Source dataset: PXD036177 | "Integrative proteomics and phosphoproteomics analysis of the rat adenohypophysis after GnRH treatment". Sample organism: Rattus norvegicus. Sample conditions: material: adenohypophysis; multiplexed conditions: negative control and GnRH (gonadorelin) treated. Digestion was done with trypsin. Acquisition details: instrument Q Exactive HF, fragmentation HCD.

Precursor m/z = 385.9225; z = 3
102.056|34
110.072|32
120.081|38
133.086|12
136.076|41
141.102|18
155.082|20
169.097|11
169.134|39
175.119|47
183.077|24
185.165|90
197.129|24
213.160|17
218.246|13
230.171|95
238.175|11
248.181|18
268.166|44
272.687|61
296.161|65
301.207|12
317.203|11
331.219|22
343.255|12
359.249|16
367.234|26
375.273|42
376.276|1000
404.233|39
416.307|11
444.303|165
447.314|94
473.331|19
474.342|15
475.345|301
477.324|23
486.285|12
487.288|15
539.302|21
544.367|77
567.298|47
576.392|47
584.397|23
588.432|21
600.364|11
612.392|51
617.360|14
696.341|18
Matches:
- [+229.1629]-TLPAPAK[+229.1629] (prob. 98%)
Theoretical neutral mass: 1154.7429 Da
Mass error: +2.4 ppm
Backbone bonds with an ion: 5 of 6
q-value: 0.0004
Protein: Copine-1 (Cpne1, D4A1R8)
Residues: 522-528
Taxon: Rattus norvegicus
Marked peaks: y1 = 376.276; b2 = 444.303; whole tag = 230.171; y2 = 447.314; y3 = 544.367; y3^2+ = 272.687; b4 = 612.392; a4 = 584.397; b1 = 331.219; internal-PA-28 = 141.102; y1-17 = 359.249; internal-PA = 169.097; a2 = 416.307